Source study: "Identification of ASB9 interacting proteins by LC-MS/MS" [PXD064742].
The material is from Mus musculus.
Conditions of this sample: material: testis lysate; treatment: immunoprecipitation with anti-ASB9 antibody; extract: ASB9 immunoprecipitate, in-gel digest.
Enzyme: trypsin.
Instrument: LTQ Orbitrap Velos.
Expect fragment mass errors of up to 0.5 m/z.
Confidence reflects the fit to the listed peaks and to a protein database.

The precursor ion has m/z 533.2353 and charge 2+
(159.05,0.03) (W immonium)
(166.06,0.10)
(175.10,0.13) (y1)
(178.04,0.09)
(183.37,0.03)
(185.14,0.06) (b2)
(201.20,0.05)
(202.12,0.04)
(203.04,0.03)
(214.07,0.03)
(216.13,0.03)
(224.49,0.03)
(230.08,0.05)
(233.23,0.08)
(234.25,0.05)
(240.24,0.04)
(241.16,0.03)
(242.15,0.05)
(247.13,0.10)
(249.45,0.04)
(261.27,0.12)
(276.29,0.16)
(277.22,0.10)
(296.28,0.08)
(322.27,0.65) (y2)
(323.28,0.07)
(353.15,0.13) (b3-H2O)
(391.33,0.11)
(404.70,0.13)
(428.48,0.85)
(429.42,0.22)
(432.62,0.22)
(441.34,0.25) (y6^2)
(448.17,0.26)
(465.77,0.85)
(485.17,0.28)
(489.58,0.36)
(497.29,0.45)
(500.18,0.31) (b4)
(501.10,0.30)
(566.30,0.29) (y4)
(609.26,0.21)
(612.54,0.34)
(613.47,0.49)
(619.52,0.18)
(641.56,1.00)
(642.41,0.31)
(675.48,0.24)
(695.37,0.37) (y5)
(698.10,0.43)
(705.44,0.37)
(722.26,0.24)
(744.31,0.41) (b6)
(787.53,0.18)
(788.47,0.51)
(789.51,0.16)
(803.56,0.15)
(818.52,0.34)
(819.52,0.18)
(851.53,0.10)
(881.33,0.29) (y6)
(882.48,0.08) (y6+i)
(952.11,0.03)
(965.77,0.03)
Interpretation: SPWEEDFR
Posterior probability: 0.99
Modifications: none; Elemental formula: C48H64N12O16; Intensity explained: 22%; Neutral mass: 1064.456 Da